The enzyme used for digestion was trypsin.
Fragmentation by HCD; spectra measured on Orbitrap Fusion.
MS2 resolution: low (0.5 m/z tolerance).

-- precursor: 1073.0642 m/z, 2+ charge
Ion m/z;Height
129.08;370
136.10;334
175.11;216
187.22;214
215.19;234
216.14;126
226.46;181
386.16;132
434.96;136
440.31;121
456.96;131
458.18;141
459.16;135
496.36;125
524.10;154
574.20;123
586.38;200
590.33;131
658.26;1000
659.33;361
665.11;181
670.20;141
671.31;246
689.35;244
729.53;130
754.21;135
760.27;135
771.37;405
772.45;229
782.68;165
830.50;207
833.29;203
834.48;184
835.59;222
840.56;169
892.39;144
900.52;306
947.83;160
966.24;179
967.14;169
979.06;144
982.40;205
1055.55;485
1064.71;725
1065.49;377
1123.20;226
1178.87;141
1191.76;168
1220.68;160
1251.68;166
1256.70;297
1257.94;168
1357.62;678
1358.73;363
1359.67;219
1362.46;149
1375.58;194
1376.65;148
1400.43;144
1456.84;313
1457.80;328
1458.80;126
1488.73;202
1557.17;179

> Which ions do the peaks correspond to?
175.11: y1, 187.22: a2, 215.19: b2, 458.18: b4-18, 590.33: b5, 658.26: y6, 659.33: y6 M+1, 671.31: b6-18, 689.35: b6, 771.37: y7, 772.45: y7 M+1, 835.59: y15^2+, 900.52: y8, 966.24: y17^2+, 1256.70: y11, 1357.62: y12, 1358.73: y12 M+1, 1456.84: y13, 1457.80: y13 M+1

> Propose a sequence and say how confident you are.
TLFNNVVTNNKEIPESAVR 99%

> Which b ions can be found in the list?
b2, b5 and b6.